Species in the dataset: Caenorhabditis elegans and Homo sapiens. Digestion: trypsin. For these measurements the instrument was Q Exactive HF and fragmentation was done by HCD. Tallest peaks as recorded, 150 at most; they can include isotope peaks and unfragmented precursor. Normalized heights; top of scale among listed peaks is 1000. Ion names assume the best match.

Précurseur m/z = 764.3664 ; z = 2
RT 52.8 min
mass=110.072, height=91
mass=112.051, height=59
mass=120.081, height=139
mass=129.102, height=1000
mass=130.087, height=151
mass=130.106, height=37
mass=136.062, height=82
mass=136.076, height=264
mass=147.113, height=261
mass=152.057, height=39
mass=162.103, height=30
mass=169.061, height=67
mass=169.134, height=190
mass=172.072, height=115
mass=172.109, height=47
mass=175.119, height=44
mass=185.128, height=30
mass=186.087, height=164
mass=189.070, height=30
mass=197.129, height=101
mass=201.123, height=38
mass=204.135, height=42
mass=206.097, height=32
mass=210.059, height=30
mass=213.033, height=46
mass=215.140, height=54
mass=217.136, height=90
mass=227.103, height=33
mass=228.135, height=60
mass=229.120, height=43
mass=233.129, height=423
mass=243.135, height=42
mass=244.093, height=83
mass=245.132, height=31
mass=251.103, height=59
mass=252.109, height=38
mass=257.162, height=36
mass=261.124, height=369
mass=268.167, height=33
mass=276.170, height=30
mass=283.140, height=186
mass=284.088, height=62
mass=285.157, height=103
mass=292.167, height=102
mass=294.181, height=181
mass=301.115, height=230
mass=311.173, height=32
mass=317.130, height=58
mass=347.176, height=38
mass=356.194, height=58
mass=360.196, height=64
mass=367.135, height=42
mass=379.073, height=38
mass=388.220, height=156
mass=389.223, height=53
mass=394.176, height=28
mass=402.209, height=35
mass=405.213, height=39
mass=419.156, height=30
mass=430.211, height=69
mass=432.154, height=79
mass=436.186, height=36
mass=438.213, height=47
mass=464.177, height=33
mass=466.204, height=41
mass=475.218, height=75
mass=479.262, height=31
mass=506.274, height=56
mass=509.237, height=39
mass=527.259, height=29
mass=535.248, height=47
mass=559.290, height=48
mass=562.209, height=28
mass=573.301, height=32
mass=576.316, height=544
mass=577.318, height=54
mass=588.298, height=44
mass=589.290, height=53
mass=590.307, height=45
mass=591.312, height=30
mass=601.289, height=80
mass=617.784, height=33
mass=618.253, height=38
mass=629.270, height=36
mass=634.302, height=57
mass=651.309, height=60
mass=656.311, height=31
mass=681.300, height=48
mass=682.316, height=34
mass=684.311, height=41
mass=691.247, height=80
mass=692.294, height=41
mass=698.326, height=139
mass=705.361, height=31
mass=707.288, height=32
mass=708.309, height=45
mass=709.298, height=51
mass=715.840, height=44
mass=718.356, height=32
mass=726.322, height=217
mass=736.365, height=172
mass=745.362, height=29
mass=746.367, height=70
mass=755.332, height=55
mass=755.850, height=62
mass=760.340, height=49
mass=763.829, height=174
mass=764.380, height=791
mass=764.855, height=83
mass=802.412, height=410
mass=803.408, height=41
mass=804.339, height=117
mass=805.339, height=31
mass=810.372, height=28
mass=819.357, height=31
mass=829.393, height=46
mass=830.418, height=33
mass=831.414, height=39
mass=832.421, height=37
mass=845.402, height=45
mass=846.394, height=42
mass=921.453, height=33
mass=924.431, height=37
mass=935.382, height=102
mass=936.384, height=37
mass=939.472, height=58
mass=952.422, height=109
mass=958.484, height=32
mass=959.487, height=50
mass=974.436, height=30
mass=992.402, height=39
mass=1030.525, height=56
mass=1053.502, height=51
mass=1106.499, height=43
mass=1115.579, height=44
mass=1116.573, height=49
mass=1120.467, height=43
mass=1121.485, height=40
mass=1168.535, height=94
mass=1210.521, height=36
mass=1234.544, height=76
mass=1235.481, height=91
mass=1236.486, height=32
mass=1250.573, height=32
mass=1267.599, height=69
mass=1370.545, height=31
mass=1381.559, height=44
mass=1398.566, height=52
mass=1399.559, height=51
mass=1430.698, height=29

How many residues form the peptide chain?
It has 13 residues.

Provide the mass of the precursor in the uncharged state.
Computed: 1526.718 Da. Method: (m/z − 1.00728) × 2.

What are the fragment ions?
Imm-H 110.072
Imm-F 120.081
y1-H2O 129.102
y1-NH3 130.087
y1-H2O 13C 130.106
Imm-Y 136.076
y1 147.113
int(GQ) 186.087
int(PE) 227.103
a2 233.129
int(NH) 252.109
b2 261.124
y2-H2O 276.170
int(PGQ) 283.140
y2 294.181
b3 360.196
int(DNH) 367.135
y3-NH3 405.213
int(PGQF) 430.211
int(VDNH) 466.204
b4 475.218
y4 479.262
int(PEPGQ) 509.237
y9^2+ 527.259
y5-NH3 559.290
y5 576.316
y5 13C 577.318
b11^2+ 617.784
y11^2+ 634.302
b12-H2O^2+ 682.316
a6 698.326
y6 705.361
b6-H2O 708.309
b6-NH3 709.298
y12^2+ 715.840
b6 726.322
prec-NH3^2+ 755.850
y7 802.412
y7 13C 803.408
y8-H2O 921.453
b8-NH3 935.382
b8-NH3 13C 936.384
y8 939.472
b8 952.422
y9 1053.502
b10 1106.499
y10 1168.535
b11 1234.544
y11-NH3 1250.573
y11 1267.599
y12 1430.698

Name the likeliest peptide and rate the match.
PYVDNHPEPGQFK
Confidence in the match: 99%
Runners-up: none close

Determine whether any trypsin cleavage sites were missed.
The peptide contains none.

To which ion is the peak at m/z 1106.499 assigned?
Ion: b10. m/z: 1106.499. Corresponds to the first 10 residues (PYVDNHPEPG), charge 1+.

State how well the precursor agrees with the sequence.
The error is +1.9 ppm, given a calculated m/z of 764.3650.